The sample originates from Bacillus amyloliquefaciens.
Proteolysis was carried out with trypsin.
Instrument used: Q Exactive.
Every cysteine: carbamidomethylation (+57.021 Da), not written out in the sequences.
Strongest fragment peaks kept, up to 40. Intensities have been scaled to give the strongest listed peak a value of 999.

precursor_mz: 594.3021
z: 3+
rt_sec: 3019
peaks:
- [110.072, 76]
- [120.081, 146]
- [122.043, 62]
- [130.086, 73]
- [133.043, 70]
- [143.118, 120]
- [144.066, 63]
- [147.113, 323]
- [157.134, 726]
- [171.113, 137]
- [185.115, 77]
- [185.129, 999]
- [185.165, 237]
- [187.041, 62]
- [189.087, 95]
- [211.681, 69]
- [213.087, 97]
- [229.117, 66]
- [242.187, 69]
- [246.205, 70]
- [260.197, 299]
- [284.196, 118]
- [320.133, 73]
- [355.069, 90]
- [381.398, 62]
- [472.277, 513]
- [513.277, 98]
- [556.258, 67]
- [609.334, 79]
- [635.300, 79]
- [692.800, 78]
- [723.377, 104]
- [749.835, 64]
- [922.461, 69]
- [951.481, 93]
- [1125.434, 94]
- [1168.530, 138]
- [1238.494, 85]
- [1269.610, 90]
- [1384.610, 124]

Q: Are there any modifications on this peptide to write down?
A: Nope.

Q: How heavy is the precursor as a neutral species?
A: Multiplying (m/z − 1.00728) by 3 gives a neutral mass of 1779.884 Da.

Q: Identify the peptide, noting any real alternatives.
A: IAVLDTGCDINHPDLK 99%

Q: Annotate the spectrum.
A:
H immonium	110.072
y1-NH3	130.086
C(cam) immonium	133.043
int AV-CO	143.118
y1	147.113
a2	157.134
int AV	171.113
b2	185.129
int PD	213.087
int LD	229.117
y2-H2O	242.187
y2	260.197
b3	284.196
y4	472.277
y9^2+	556.258
y5	609.334
y11^2+	635.300
y12^2+	692.800
y6	723.377
y8	951.481
y10	1168.530
y11	1269.610
y12	1384.610

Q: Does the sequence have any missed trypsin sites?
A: Zero.

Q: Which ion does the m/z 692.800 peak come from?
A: The ion y12^2+ accounts for m/z 692.800: the last 12 residues (DTGCDINHPDLK), charge 2+.